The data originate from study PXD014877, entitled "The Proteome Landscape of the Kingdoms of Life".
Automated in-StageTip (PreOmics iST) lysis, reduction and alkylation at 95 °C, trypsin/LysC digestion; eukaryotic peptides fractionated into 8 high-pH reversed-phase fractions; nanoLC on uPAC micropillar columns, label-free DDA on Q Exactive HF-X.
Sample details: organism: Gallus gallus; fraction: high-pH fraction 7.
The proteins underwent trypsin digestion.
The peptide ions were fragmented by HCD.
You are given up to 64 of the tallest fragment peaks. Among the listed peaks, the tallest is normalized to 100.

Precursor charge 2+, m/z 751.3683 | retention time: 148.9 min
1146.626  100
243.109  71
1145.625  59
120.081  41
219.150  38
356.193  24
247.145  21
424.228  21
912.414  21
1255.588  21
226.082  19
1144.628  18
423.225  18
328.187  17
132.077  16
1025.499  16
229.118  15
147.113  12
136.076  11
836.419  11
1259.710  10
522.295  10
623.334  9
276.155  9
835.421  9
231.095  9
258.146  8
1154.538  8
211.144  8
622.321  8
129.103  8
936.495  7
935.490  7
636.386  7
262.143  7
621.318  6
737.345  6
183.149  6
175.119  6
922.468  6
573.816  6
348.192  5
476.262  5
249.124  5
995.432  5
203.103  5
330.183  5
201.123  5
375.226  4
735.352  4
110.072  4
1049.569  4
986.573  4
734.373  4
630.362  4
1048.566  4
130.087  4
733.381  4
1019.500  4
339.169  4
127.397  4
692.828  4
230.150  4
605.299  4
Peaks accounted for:
* 120.08 = imm(F)
* 129.10 = y1-H2O
* 130.09 = y1-NH3
* 147.11 = y1
* 219.15 = a2
* 247.15 = b2
* 262.14 = y2
* 330.18 = b3-H2O
* 348.19 = b3
* 375.23 = y3
* 522.30 = y4
* 692.83 = y11-H2O^2+
* 734.37 = y6-H2O
* 735.35 = y6-NH3
* 912.41 = y7
* 1025.50 = y8
* 1154.54 = y9
* 1255.59 = y10
Possible peptides:
1) VFTELC[+57.0215]ETFLDK	0.99
Modified residues: carbamidomethylation on C6
Chemical formula: C68H104N14O22S
Theoretical neutral mass: 1500.7170 Da
Intensity explained: 28%
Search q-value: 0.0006
From protein: Transportin-3 (TNPO3, A0A8V0XRY4)
Protein positions: 300-311
Organism: Gallus gallus
Precursor neutral mass: 1500.722 Da